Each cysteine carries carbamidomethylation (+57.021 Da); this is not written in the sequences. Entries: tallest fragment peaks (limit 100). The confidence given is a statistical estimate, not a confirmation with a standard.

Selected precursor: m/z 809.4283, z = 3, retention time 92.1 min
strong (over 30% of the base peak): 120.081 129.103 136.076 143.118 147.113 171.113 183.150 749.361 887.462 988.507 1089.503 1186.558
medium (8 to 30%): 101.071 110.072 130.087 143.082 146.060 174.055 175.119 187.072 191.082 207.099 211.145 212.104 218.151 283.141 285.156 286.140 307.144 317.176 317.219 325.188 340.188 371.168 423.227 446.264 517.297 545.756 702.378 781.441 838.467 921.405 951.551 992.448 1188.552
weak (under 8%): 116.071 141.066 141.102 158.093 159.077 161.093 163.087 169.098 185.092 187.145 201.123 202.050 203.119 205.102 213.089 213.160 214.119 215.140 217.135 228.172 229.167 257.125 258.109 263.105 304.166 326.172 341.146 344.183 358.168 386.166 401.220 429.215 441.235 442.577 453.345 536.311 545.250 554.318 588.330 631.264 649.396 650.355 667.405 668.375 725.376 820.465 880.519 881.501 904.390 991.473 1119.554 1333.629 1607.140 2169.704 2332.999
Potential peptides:
  AVNPVE(+14.02)TLLVADAMTGQNAAEVAK: 0.85
Modified residues: methylation on E6
Chemical formula: C104H176N28O36S
Mass error: +4.4 ppm
Matched intensity: 37%
Cleavages seen: 15 of 23
Protein match: Signal recognition particle protein (ffh, A0AA87NNP4)
Protein positions: 210-233
Residues whose order the peaks leave open: A1-V2, P4-T7, V10-A13, G16-Q17
Peak identities:
m/z 101.071: immonium Q
m/z 129.103: y(1)-H2O
m/z 130.087: y(1)-NH3
m/z 143.118: a(2)
m/z 147.113: y(1)
m/z 171.113: b(2)
m/z 201.123: y(2)-NH3
m/z 218.151: y(2)
m/z 257.125: int NAA
m/z 258.109: int ADA
m/z 285.156: b(3)
m/z 286.140: int VAD
m/z 317.219: y(3)
m/z 326.172: int VE(+14.02)T-H2O
m/z 340.188: int PVE(+14.02)
m/z 344.183: int VE(+14.02)T
m/z 371.168: int GQNA
m/z 386.166: int NAAE
m/z 441.235: int PVE(+14.02)T
m/z 446.264: y(4)
m/z 517.297: y(5)
m/z 554.318: int PVE(+14.02)TL
m/z 588.330: y(6)
m/z 667.405: int PVE(+14.02)TLL
m/z 702.378: y(7)
m/z 725.376: b(7)
m/z 820.465: b(8)-H2O
m/z 838.467: b(8)
m/z 887.462: y(9)
m/z 951.551: b(9)
m/z 988.507: y(10)
m/z 1119.554: y(11)

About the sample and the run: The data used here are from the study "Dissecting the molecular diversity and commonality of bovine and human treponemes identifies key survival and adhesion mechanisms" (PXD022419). Experimental condition: organism: Treponema sp. T19; material: cell pellet. The protease used was trypsin. Instrument | Q Exactive.